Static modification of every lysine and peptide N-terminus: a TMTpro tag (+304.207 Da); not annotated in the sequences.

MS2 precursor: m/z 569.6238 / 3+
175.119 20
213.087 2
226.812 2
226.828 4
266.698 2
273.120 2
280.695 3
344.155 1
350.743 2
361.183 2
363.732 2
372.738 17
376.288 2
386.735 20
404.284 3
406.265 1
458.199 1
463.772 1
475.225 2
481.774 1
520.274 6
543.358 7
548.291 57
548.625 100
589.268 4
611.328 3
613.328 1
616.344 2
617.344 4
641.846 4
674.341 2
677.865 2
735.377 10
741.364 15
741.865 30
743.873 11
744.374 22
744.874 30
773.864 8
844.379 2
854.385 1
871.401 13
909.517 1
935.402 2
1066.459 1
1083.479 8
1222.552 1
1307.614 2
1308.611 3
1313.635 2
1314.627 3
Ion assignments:
175.119: y1
273.120: y2-NH3
280.695: b2++
344.155: y3-NH3
361.183: y3
376.288: a1
386.735: b4++
404.284: b1
458.199: y4-NH3
475.225: y4
543.358: b2-NH3
548.291: prec-CH4SO+++
548.625: prec-CH4SO+++ 13C
589.268: y5
871.401: y8-CH4SO
935.402: y8
1083.479: y10-CH4SO
Match: VRPDM[Oxidation]AQNNADR
Confidence: high
Elemental formula: C62[13C]7H116N22[15N]2O24S | Share of listed intensity explained: 55% | Order not fixed by the main ion series: P3-D4, M5-Q7, A10-D11

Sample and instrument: Cleavage enzyme: trypsin. The mass spectrometer used for acquisition was Orbitrap Fusion Lumos.